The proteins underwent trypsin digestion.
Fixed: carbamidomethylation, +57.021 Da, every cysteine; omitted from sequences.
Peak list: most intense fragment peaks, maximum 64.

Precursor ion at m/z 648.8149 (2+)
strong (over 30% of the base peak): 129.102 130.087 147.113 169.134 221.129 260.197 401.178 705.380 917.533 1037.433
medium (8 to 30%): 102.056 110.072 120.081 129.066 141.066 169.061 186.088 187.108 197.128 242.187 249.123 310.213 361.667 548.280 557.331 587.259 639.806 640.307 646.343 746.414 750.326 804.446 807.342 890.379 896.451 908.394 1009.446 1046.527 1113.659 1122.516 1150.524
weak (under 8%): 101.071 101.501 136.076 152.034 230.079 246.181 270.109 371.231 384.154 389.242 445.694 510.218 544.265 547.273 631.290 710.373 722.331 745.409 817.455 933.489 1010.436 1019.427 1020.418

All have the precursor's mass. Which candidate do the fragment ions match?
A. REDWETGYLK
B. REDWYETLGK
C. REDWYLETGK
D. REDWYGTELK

D, sequence REDWYGTELK. b and y ions with a match: 8 for A, 7 for B, 7 for C and 12 for D.

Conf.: secure, 99%
What each peak is:
immonium E	102.06
y1-H2O	129.10
y1-NH3	130.09
immonium Y	136.08
y1	147.11
y2-H2O	242.19
y2	260.20
y3-H2O	371.23
b3-NH3	384.15
y3	389.24
b3	401.18
b7-H2O(2+)	445.69
b8-H2O(2+)	510.22
b4	587.26
p-H2O(2+)	639.81
p-NH3(2+)	640.31
y6	710.37
a5	722.33
b5	750.33
b6	807.34
b7-H2O	890.38
y7	896.45
b7	908.39
a8	1009.45
b8-H2O	1019.43
b8-NH3	1020.42
b8	1037.43
y9-H2O	1122.52
b9	1150.52